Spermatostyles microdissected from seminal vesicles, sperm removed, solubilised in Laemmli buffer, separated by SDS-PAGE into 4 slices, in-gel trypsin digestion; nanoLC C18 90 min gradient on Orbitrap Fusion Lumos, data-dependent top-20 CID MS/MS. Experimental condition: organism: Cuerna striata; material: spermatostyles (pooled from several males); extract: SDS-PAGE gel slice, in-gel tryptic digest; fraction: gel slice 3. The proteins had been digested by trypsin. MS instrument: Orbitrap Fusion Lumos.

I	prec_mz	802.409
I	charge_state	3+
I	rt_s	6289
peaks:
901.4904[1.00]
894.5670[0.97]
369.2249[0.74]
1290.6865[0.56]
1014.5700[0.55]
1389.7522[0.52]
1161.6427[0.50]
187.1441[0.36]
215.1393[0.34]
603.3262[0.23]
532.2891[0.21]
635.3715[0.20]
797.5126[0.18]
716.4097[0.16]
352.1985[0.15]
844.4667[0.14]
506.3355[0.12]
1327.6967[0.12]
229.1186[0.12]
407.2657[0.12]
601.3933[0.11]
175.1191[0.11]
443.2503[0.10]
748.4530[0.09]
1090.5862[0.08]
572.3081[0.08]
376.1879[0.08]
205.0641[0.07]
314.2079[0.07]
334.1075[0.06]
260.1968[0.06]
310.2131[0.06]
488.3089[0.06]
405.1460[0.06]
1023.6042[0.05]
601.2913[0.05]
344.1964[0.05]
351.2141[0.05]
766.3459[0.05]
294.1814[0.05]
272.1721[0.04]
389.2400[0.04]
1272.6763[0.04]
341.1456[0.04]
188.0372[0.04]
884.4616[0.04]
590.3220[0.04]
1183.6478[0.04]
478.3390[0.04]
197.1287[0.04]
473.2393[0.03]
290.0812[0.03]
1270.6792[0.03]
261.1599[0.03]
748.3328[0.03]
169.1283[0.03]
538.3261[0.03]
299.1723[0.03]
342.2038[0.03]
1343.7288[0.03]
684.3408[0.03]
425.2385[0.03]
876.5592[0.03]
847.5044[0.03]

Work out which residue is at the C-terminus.
The residue is lysine (K).

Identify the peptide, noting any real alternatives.
#1 GM[+15.9949]EAFLTIAQGSC[+57.0215]EPPVLVELK (99%)

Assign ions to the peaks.
b(2)+ 205.0641, y(2)+ 260.1968, internal-PPV 294.1814, internal-PVL 310.2131, b(3)+ 334.1075, b(4)-CH4SO+ 341.1456, internal-LVE 342.2038, y(3)+ 389.2400, b(4)+ 405.1460, internal-PPVL 407.2657, y(4)+ 488.3089, internal-PPVLV 506.3355, internal-PVLVE 538.3261, y(5)+ 601.3933, b(7)-H2O+ 748.3328, b(7)+ 766.3459, y(7)+ 797.5126, y(8)-H2O+ 876.5592, y(8)+ 894.5670, y(9)+ 1023.6042, y(10)+ 1183.6478, y(11)+ 1270.6792, y(12)+ 1327.6967
Likely also present: TIVEFLGQIAYPPR/2 at m/z 802.45, with y(1)+ 175.1191, b(2)+ 215.1393, y(2)+ 272.1721, b(3)+ 314.2079, y(3)+ 369.2249, b(4)+ 443.2503, y(4)+ 532.2891, b(5)+ 590.3220, y(5)+ 603.3262, y(6)+ 716.4097, y(7)+ 844.4667, y(8)+ 901.4904, y(9)+ 1014.5700, y(10)+ 1161.6427, y(11)+ 1290.6865, y(12)+ 1389.7522